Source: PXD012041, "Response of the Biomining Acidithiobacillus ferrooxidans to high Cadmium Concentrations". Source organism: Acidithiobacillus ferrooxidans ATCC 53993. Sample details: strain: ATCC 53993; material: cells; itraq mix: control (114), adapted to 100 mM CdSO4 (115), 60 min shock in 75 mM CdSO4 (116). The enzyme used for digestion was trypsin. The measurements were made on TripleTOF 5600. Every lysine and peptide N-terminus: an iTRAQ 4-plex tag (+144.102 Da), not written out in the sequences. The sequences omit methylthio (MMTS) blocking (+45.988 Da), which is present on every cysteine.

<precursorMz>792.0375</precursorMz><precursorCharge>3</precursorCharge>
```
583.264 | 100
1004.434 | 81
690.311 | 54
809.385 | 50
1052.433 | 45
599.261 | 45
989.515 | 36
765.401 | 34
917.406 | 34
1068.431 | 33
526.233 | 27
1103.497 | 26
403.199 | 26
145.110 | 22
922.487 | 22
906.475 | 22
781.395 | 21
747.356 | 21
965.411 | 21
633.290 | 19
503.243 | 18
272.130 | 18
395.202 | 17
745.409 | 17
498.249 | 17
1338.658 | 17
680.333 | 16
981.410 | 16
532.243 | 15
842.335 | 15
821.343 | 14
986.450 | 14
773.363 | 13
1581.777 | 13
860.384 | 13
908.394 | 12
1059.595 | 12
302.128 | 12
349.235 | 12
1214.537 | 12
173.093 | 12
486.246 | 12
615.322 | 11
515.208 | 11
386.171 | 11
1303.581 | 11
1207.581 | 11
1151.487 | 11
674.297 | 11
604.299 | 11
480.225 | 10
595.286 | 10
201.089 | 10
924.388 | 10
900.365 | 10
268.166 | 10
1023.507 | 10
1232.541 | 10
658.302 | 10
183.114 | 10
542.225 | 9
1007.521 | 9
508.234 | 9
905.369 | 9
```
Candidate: YSM(+15.99)GPLLTAEVSGSMGTENNR (confidence 75%) or YSMGPLLTAEVSGSM(+15.99)GTENNR (confidence 15%)
Source protein: Major outer membrane protein 40 (omp40, Q9Z4J5)
Residues: 231-251
Protein's organism: Acidithiobacillus ferrooxidans
Neutral mass: 2373.091 Da
Fragment matches for the leading candidate: 145.110 = whole tag | 272.130 = y2-NH3 | 386.171 = y3-NH3 | 395.202 = b2 | 403.199 = y3 | 515.208 = y4-NH3 | 532.243 = y4 | 599.261 = b4 | 633.290 = y5 | 690.311 = y6 | 781.395 = a6 | 809.385 = b6 | 821.343 = y7 | 908.394 = y8 | 922.487 = b7 | 965.411 = y9 | 1023.507 = b8 | 1052.433 = y10 | 1151.487 = y11